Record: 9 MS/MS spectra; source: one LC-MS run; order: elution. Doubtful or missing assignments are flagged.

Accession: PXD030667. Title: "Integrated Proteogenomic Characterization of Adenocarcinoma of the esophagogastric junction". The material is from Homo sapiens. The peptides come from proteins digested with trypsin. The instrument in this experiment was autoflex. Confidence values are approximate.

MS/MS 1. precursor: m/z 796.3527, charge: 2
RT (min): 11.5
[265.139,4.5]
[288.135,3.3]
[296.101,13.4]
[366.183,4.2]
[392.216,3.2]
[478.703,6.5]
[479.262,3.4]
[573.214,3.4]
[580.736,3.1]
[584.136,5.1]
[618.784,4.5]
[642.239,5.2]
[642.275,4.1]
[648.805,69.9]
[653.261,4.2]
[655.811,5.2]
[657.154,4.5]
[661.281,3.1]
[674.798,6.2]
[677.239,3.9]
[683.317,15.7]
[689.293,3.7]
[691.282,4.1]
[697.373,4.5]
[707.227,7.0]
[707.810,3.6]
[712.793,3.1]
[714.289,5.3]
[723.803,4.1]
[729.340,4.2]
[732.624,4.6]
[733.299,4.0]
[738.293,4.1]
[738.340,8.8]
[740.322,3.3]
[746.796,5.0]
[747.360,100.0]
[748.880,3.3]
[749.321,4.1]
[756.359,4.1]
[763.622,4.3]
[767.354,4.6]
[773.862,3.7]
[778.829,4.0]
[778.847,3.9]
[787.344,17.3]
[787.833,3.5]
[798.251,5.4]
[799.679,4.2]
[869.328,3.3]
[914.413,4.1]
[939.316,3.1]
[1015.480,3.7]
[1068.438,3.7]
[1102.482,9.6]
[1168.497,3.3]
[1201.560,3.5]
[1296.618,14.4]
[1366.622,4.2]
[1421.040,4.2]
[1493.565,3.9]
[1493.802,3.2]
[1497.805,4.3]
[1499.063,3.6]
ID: KS(+79.97)PPSTGSTYGSSQK (60%)
Measured neutral mass: 1590.691 Da
Fragment ions: 747.360 [precursor-H3PO4 2+], 648.805 [y13 2+], 787.344 [precursor-H2O 2+], 683.317 [y14-H3PO4 2+], 1296.618 [y13], 296.101 [b2], 1102.482 [y11], 714.289 [b14-H2O 2+], 723.803 [y14-NH3 2+], 914.413 [y9], 1015.480 [y10], 1068.438 [b10-H2O], 787.833 [precursor-NH3 2+], 479.262 [b5-H3PO4]

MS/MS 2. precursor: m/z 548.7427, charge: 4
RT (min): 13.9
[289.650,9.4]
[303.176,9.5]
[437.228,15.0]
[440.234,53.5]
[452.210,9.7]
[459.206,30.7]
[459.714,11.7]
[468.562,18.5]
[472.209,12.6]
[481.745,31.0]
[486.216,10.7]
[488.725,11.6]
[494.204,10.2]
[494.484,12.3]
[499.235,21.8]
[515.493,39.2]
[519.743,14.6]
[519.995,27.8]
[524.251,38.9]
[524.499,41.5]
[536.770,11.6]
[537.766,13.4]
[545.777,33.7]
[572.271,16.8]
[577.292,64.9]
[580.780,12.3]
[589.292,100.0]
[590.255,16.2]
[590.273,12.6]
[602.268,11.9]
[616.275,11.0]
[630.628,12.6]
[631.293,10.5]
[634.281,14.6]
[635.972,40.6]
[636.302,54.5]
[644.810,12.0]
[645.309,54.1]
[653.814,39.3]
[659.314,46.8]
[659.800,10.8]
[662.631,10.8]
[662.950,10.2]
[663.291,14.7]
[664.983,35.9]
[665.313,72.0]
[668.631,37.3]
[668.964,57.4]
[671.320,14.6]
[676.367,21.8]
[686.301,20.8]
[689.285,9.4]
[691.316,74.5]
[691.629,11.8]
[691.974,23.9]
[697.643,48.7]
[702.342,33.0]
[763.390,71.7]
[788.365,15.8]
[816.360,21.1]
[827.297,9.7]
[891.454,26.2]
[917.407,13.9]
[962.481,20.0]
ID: TSNRYS(+79.97)PESQAQSVHHQR (55%) / TS(+79.97)NRYSPESQAQSVHHQR (30%) / T(+79.97)SNRYSPESQAQSVHHQR (15%)
These differ only in where the modification sits.
Measured neutral mass: 2190.942 Da
Fragment ions, taking the likeliest candidate: 589.292 [y10 2+], 691.316 [b6-H3PO4], 763.390 [y6], 577.292 [y4], 668.964 [y16 3+ isotope], 645.309 [y11-NH3 2+], 440.234 [y3], 697.643 [y17 3+], 524.499 [precursor-H3PO4 4+ isotope], 653.814 [y11 2+], 524.251 [precursor-H3PO4 4+], 668.631 [y16 3+], 545.777 [y9 2+], 702.342 [y12 2+], 481.745 [y8 2+], 459.206 [b8-H3PO4 2+], 891.454 [y7], 676.367 [y5], 962.481 [y8], 468.562 [y12 3+], 788.365 [b7-H3PO4], 437.228 [y7-H2O 2+], 917.407 [b8-H3PO4], 580.780 [y10-NH3 2+], 644.810 [y11-H2O 2+], 602.268 [b11-H3PO4 2+], 536.770 [y9-H2O 2+], 303.176 [y2]

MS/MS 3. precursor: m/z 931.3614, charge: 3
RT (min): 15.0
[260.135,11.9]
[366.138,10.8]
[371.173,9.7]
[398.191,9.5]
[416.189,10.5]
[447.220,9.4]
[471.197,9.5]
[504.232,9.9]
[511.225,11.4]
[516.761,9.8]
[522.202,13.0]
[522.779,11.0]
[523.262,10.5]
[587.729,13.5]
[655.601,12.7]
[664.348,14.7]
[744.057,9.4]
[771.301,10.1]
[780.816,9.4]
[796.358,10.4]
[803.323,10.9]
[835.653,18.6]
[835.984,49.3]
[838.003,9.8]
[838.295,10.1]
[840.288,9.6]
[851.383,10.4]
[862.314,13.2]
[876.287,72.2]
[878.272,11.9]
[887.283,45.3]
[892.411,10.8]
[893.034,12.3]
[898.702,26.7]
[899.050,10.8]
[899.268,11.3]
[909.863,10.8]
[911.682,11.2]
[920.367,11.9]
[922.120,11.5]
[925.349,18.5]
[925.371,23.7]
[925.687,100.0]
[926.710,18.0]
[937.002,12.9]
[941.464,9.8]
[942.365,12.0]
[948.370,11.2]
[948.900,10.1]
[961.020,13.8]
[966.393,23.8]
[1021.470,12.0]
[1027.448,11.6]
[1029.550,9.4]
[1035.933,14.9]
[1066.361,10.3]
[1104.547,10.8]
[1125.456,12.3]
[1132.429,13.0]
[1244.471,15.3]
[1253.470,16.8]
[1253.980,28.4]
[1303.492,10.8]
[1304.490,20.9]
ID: WTQDSDENEQEQQS(+79.97)DTEEGSNKK (25%) / WTQDSDENEQEQQSDTEEGS(+79.97)NKK (25%) / WTQDSDENEQEQQSDT(+79.97)EEGSNKK (5%)
These differ only in where the modification sits.
Measured neutral mass: 2791.062 Da
Fragment ions, taking the likeliest candidate: 925.687 [precursor-NH3 3+], 835.984 [y21 3+ isotope], 898.702 [precursor-H3PO4 3+], 835.653 [y21 3+], 925.349 [precursor-H2O 3+], 587.729 [y10 2+], 862.314 [b7], 260.135 [a2], 1303.492 [y22 2+], 416.189 [b3], 771.301 [y13-H2O 2+], 504.232 [y9 2+]

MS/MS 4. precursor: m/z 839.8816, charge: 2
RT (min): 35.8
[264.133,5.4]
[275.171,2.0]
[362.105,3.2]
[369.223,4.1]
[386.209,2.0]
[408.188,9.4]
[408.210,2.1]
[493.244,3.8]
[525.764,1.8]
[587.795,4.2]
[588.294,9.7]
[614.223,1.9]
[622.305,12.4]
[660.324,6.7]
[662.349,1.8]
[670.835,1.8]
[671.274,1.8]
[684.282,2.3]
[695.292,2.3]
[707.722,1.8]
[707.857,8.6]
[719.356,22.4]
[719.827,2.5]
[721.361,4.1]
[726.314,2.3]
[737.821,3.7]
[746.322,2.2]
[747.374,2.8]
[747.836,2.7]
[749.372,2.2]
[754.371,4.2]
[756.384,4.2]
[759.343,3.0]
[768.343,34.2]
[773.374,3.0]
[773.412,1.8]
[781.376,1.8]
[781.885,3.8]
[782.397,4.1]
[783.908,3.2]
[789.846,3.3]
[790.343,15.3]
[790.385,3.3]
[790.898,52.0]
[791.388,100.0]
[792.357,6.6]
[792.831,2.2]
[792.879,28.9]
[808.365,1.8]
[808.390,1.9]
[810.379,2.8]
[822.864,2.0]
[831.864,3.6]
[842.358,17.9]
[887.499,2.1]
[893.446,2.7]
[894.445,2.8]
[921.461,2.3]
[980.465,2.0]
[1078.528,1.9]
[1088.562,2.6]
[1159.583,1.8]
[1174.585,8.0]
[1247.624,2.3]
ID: S(+79.97)PPASASDLIEQQQK (95%)
Bonds covered: 8 of 14; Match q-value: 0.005; Measured neutral mass: 1677.749 Da
Fragment ions: 790.898 [precursor-H3PO4 2+], 707.857 [y13 2+], 660.324 [y5], 264.133 [b3-H3PO4], 756.384 [y14 2+], 493.244 [b6-H3PO4], 362.105 [b3], 747.374 [y14-H2O 2+], 1088.562 [y9], 921.461 [b10-H3PO4], 695.292 [b8-H3PO4], 275.171 [y2], 386.209 [y3-NH3], 808.390 [b9-H3PO4], 773.412 [y6], 1159.583 [y10]

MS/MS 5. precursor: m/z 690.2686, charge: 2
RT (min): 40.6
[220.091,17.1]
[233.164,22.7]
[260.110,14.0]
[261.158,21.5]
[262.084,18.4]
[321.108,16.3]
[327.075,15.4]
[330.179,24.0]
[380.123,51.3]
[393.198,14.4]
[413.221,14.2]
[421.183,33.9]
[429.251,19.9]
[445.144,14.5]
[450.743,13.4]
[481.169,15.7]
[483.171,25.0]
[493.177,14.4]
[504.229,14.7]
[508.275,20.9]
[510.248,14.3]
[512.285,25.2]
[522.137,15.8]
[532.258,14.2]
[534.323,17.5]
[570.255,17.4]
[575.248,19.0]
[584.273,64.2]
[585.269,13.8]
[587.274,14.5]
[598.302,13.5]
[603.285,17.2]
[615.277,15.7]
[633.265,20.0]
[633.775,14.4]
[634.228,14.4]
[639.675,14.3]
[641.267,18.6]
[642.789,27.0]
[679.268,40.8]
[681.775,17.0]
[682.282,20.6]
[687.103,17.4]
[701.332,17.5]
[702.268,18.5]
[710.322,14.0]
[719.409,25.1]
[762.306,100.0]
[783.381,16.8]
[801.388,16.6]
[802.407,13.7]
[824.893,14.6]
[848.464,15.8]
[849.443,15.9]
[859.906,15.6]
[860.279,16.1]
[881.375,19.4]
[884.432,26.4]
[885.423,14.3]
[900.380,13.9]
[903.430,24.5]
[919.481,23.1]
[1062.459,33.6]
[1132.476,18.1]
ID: FIC(+57.02)VT(+79.97)PTTC(+57.02)SN (99%)
Bonds covered: 7 of 10; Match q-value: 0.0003; Measured neutral mass: 1378.523 Da
Fragment ions: 762.306 [y7-H3PO4], 380.123 [y3], 679.268 [y6], 421.183 [b3], 1062.459 [b9-H3PO4], 233.164 [a2], 261.158 [b2], 603.285 [b5-H3PO4], 220.091 [y2], 801.388 [b7-H3PO4], 860.279 [y7], 481.169 [y4], 393.198 [a3]

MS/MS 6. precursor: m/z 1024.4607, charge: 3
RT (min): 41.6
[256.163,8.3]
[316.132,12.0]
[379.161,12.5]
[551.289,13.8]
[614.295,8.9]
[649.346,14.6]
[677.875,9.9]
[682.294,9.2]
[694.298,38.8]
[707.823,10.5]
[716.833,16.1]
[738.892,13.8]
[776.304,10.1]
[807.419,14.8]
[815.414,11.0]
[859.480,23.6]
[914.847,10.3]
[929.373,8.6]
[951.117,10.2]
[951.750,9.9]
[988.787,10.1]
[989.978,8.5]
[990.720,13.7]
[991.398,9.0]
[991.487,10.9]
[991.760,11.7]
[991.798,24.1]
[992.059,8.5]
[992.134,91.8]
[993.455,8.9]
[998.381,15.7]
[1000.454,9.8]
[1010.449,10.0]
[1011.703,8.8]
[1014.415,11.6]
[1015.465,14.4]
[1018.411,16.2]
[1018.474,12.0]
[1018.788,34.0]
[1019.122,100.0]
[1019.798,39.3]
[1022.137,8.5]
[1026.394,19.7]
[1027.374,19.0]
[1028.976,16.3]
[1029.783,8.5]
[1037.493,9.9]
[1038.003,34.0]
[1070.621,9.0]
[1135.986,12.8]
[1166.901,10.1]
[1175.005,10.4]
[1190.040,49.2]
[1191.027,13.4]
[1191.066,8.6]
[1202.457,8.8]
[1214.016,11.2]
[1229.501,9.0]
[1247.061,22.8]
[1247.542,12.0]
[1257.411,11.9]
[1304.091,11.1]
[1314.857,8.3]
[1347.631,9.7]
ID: YGASSLN(+0.98)GC(+57.02)SPS(+79.97)PVHTMEQKPLQSLSSK (65%)
Measured neutral mass: 3070.360 Da
Fragment ions: 1019.122 [precursor-NH3 3+ isotope], 694.298 [b7], 1018.788 [precursor-NH3 3+], 991.798 [precursor-H3PO4 3+], 859.480 [y8], 1247.061 [y22 2+], 1028.976 [y18-NH3 2+], 998.381 [b10], 807.419 [y14 2+], 649.346 [y6], 738.892 [y13 2+], 379.161 [b4], 1018.474 [precursor-H2O 3+], 1037.493 [y18 2+]

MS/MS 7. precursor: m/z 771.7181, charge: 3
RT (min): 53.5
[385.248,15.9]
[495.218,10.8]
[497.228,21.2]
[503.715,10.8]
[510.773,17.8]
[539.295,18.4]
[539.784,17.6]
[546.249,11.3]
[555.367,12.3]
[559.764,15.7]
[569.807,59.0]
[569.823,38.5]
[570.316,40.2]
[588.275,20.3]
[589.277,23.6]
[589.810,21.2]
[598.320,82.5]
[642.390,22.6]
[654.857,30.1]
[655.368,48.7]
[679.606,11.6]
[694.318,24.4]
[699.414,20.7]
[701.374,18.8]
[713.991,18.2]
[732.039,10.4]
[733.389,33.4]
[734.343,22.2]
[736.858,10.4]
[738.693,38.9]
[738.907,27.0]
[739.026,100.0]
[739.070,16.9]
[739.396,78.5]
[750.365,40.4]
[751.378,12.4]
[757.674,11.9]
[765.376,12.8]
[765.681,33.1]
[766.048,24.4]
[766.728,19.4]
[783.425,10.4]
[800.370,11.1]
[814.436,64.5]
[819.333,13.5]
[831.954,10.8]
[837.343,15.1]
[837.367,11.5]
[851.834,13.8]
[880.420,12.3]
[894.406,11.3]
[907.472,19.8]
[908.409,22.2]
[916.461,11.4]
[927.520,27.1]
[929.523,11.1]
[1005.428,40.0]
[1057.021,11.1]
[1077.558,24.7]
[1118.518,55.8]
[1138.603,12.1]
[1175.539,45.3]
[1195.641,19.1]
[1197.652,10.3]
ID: SIS(+79.97)REPSPALGPNLDGSGLLPR (55%) / SISREPS(+79.97)PALGPNLDGSGLLPR (35%)
These differ only in where the modification sits.
Measured neutral mass: 2312.132 Da
Fragment ions, taking the likeliest candidate: 598.320 [y12 2+], 814.436 [y8], 569.807 [y11 2+], 1118.518 [b10], 1175.539 [b11], 750.365 [b14 2+], 1005.428 [b9], 654.857 [y13 2+], 927.520 [y9], 738.907 [y15 2+], 1077.558 [b11-H3PO4], 766.048 [precursor-NH3 3+], 642.390 [y6], 908.409 [b18 2+], 589.810 [y12-NH3 2+], 699.414 [y7], 588.275 [b11 2+], 907.472 [b9-H3PO4], 1195.641 [y12], 701.374 [b14-H3PO4 2+], 539.295 [b11-H3PO4 2+], 510.773 [b10-H3PO4 2+], 739.070 [precursor-H3PO4 3+], 385.248 [y3], 559.764 [b10 2+], 837.343 [b7], 819.333 [b7-H2O], 555.367 [y5], 1138.603 [y11], 1057.021 [y20 2+]

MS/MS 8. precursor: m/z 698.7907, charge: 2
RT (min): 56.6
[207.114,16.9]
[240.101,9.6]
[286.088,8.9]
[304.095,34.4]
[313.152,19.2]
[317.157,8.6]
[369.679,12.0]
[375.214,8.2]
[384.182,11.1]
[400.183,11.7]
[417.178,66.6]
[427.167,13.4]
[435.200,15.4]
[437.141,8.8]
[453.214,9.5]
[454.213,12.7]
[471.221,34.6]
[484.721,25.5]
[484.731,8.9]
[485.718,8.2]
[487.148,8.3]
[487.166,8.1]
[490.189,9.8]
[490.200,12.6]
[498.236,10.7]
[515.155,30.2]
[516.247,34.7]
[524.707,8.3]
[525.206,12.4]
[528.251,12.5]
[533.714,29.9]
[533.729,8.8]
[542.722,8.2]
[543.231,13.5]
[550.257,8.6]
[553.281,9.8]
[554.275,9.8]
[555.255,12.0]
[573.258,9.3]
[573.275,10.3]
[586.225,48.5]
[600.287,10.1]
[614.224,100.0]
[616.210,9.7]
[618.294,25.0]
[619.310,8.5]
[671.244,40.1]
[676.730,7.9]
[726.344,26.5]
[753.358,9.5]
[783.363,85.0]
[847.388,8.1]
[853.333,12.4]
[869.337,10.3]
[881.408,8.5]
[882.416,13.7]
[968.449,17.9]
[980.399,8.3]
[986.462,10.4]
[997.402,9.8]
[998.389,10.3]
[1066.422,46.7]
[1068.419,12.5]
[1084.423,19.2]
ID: M(+15.99)S(+79.97)SLVGPTQSFF (50%) / M(+15.99)SS(+79.97)LVGPTQSFF (45%)
These differ only in where the modification sits.
Measured neutral mass: 1395.567 Da
Fragment ions, taking the likeliest candidate: 614.224 [b5], 783.363 [y7], 417.178 [b4-H3PO4], 586.225 [a5], 1066.422 [b10-H2O], 671.244 [b6], 516.247 [b5-H3PO4], 304.095 [b3-H3PO4], 515.155 [b4], 726.344 [y6], 313.152 [y2], 1084.423 [b10], 882.416 [y8], 528.251 [y4], 400.183 [y3], 986.462 [b10-H3PO4], 869.337 [b8], 573.275 [b6-H3PO4], 997.402 [b9]

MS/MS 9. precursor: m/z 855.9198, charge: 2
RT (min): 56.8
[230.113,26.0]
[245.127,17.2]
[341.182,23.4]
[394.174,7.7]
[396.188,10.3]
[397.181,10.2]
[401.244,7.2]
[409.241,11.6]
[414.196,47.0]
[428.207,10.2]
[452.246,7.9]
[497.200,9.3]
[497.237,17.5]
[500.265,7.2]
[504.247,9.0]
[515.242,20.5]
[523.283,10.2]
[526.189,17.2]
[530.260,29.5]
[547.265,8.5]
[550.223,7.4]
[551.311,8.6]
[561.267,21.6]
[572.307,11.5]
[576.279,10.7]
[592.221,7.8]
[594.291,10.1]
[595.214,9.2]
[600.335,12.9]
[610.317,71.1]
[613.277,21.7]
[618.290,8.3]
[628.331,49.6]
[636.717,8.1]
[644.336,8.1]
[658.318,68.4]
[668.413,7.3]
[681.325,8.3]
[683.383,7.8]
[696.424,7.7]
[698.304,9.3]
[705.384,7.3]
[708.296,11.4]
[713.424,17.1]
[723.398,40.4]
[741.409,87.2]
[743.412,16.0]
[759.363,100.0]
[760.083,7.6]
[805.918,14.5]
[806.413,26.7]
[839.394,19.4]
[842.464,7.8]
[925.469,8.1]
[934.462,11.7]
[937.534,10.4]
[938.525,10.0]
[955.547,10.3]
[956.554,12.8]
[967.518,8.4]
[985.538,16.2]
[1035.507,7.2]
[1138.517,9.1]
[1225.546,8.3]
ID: SASLS(+79.97)SLLITPFPSPN (40%) / SAS(+79.97)LSSLLITPFPSPN (30%) / S(+79.97)ASLSSLLITPFPSPN (25%)
These differ only in where the modification sits.
Measured neutral mass: 1709.825 Da
Fragment ions, taking the likeliest candidate: 759.363 [y7], 741.409 [b8-H3PO4], 658.318 [y6], 628.331 [b7-H3PO4], 414.196 [y4], 230.113 [y2], 341.182 [b4-H2O], 561.267 [y5], 515.242 [b6-H3PO4], 839.394 [b8], 245.127 [int PF], 526.189 [b5], 985.538 [y9], 934.462 [b9-H2O], 708.296 [b7-H2O], 396.188 [y4-H2O], 955.547 [b10-H3PO4], 428.207 [b5-H3PO4], 595.214 [b6-H2O], 967.518 [y9-H2O], 1035.507 [b10-H2O]